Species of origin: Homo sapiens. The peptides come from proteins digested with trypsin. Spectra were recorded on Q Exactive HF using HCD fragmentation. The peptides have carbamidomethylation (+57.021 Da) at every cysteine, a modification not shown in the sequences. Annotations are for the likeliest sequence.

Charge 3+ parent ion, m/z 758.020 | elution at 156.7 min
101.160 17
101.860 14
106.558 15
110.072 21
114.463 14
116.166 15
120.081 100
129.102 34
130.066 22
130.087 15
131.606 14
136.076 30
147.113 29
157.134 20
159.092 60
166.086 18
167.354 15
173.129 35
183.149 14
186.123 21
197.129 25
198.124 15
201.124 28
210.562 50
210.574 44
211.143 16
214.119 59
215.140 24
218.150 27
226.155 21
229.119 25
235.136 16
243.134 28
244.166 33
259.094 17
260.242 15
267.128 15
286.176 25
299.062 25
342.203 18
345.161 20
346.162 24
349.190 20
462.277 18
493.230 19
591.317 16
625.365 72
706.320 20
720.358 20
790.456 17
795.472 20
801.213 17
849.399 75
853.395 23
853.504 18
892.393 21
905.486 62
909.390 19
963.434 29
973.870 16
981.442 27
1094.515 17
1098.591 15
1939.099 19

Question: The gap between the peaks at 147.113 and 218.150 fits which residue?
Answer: Observed difference: 71.037. Matching residue: alanine (A). Residue mass: 71.037.

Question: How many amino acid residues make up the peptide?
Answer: 19 residues long.

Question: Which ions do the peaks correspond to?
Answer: {"imm H": 110.07, "y1-H2O": 129.10, "y1-NH3": 130.09, "y1": 147.11, "imm W": 159.09, "y2-NH3": 201.12, "a2": 215.14, "y2": 218.15, "b2": 243.13, "y3": 349.19, "y4": 462.28, "y5": 591.32, "b6-H2O": 706.32, "y6": 720.36, "y7": 849.40, "b7-H2O": 892.39, "b8-H2O": 963.43, "b8": 981.44, "b9": 1094.52}

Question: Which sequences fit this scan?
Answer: ELTDHQWALDDVEEELMAK [confident, 99%]

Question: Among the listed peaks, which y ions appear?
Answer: y1, y2, y3, y4, y5, y6 and y7.

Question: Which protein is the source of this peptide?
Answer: ER membrane protein complex subunit 3 (EMC3, Q9P0I2), residues 226 to 244.